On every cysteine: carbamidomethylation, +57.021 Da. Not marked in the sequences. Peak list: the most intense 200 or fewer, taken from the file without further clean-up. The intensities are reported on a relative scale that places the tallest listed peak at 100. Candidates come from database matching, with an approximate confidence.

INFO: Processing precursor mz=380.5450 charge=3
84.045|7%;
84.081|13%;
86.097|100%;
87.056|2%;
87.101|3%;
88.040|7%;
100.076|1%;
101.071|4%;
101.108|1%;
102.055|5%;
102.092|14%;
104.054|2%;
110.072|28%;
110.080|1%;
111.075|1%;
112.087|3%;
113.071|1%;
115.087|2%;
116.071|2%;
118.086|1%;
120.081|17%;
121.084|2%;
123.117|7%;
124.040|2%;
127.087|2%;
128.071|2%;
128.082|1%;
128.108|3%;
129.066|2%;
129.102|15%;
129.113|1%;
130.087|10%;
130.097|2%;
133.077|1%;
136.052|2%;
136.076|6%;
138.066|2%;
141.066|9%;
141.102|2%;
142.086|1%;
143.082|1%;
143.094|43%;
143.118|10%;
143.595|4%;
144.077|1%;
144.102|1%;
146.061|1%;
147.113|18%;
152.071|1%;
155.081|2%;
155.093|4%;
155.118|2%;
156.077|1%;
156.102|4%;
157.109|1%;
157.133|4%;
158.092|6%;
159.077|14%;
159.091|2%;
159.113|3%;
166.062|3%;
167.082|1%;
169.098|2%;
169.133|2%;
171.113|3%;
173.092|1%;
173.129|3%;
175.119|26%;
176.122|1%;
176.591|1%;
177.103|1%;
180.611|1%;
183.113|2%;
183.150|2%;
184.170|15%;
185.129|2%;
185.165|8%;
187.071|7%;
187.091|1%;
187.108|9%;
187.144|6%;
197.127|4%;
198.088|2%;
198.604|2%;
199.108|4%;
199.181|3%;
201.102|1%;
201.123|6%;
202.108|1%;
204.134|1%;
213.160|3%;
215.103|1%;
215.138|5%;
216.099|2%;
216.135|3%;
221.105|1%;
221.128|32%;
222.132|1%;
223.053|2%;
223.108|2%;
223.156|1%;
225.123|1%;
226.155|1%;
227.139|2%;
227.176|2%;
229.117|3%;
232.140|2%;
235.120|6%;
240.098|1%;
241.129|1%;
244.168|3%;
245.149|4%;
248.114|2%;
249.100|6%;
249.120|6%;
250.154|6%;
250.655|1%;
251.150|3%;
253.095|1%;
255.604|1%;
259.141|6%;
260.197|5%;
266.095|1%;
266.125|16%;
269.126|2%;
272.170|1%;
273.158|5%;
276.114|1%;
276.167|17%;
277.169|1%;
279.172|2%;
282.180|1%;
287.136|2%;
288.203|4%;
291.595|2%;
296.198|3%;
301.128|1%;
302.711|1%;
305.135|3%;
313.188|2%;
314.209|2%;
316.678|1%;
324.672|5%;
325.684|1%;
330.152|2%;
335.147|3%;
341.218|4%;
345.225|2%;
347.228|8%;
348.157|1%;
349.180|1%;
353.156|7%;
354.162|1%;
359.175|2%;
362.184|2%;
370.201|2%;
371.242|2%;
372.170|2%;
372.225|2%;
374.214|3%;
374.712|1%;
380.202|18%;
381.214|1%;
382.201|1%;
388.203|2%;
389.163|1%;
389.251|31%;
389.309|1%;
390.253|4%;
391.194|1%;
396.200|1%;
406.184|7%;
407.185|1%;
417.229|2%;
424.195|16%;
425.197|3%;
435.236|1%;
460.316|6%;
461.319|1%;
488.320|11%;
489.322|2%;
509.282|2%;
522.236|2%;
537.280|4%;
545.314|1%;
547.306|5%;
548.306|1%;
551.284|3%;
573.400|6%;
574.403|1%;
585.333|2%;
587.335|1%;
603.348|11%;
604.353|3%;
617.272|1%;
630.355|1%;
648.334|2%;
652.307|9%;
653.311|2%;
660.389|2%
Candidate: HQSALDVLTR - confident
Modified residues: none; Elemental formula: C48H82N16O16; Error: +3.2 ppm; Protein: Apoptosis-linked gene 2-interacting protein X 1 (alx-1, P34552); Residues: 63-72; Species: Caenorhabditis elegans
Peak labels: {"86.097": "Imm-L/I", "389.251": "y3", "110.072": "Imm-H", "175.119": "y1", "276.167": "y2", "424.195": "b4", "266.125": "b2", "603.348": "y5", "488.320": "y4", "652.307": "b6", "353.156": "b3", "88.040": "Imm-D", "84.045": "Imm-Q-17", "406.184": "b4-18", "259.141": "y2-17", "249.100": "b2-17", "158.092": "y1-17", "390.253": "y3 M+1", "101.071": "Imm-Q", "537.280": "b5", "335.147": "b3-18", "87.101": "Imm-L/I M+1", "296.198": "int(VLT-18)", "112.087": "Imm-R-17", "425.197": "b4 M+1", "604.353": "y5 M+1", "248.114": "b2-18", "489.322": "y4 M+1", "372.225": "y3-17", "653.311": "b6 M+1", "314.209": "int(VLT)", "585.333": "y5-18", "371.242": "y3-18", "269.126": "int(QSA-18)", "287.136": "int(QSA)", "509.282": "a5", "111.075": "Imm-H M+1", "396.200": "a4", "354.162": "b3 M+1", "277.169": "y2 M+1", "157.109": "y1-18", "176.122": "y1 M+1", "407.185": "b4-18 M+1", "129.113": "Imm-R"}

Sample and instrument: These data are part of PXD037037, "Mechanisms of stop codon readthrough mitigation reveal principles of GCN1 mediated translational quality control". Species listed for the study: Caenorhabditis elegans and Homo sapiens. Enzyme used for proteolysis: trypsin. Fragmentation: HCD; instrument: Q Exactive HF.